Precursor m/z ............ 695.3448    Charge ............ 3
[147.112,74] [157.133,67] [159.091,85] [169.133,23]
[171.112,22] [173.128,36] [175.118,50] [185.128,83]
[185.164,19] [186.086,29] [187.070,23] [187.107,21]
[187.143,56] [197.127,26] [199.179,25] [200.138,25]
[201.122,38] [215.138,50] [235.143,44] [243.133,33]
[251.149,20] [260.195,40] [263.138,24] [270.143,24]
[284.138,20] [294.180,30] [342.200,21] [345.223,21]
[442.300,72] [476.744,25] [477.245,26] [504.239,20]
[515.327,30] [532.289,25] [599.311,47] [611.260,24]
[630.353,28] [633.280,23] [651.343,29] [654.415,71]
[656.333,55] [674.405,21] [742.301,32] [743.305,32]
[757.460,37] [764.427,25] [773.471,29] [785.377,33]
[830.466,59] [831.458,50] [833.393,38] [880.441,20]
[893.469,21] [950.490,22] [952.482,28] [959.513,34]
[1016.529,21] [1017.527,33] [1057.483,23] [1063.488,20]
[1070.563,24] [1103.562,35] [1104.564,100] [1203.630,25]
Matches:
- HLGLETLEGATESLEANGDK	high
Molecular formula: C87H142N24O35 | Theoretical neutral mass: 2083.0069 Da | Precursor mass error: +2.7 ppm | Share of listed intensity explained: 18% | Cleavages seen: 10 of 19 | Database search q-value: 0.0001 | Protein: SLIT-ROBO Rho GTPase-activating protein 2 (SRGAP2C, A0A671UXZ9) | Observed mass: 2083.013 Da
Assigned peaks: y1 = 147.112 | y5 = 504.239 | y6 = 633.280 | y8 = 833.393 | y10 = 1063.488 | b2 = 251.149 | b6 = 651.343 | b7 = 764.427 | b8 = 893.469 | b9 = 950.490 | b5-H2O = 532.289 | b11-H2O = 1104.564

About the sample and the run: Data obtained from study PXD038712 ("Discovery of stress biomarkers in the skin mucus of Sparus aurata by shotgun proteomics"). The analysed material came from Sparus aurata. Sample details: material: skin mucus; treatment: hypoxia. Proteins were digested with trypsin. The experiment used Q Exactive as its mass spectrometer.